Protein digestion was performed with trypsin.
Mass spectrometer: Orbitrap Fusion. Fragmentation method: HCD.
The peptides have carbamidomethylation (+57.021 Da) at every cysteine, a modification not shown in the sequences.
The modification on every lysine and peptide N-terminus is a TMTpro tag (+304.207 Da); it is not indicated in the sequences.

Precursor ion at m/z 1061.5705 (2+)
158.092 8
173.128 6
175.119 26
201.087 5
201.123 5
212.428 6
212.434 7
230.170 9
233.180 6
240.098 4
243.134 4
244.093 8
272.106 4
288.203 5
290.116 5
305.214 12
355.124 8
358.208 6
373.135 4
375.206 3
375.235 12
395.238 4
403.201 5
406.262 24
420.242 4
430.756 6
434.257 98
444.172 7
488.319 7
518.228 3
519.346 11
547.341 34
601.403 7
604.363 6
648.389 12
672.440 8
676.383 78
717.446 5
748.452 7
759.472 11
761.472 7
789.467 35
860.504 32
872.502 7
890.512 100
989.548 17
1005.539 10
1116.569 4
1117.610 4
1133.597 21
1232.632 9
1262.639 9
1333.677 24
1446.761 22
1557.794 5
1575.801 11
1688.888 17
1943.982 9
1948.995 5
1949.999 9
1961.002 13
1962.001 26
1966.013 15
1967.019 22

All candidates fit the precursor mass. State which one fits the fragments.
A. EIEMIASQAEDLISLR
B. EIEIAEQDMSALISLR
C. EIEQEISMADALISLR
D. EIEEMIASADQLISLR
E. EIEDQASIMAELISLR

Choice B (EIEIAEQDMSALISLR).

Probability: 99%
Ions assigned: 158.092 is y1-17 | 173.128 is IS-28 internal | 175.119 is y1 | 201.087 is AE internal | 201.123 is IS internal | 243.134 is IE internal | 244.093 is QD internal | 272.106 is MSA-18 internal | 288.203 is y2 | 290.116 is MSA internal | 305.214 is tag ion | 355.124 is EQD-18 internal | 358.208 is y3-17 | 373.135 is EQD internal | 375.235 is y3 | 403.201 is MSAL internal | 406.262 is a1 | 434.257 is b1 | 444.172 is AEQD internal | 488.319 is y4 | 519.346 is a2 | 547.341 is b2 | 601.403 is y5 | 648.389 is a3 | 672.440 is y6 | 676.383 is b3 | 759.472 is y7 | 761.472 is a4 | 789.467 is b4 | 860.504 is b5 | 872.502 is y8-18 | 890.512 is y8 | 989.548 is b6 | 1005.539 is y9 | 1116.569 is y10-17 | 1117.610 is b7 | 1133.597 is y10 | 1232.632 is b8 | 1262.639 is y11 | 1333.677 is y12 | 1446.761 is y13 | 1557.794 is y14-18 | 1575.801 is y14 | 1688.888 is y15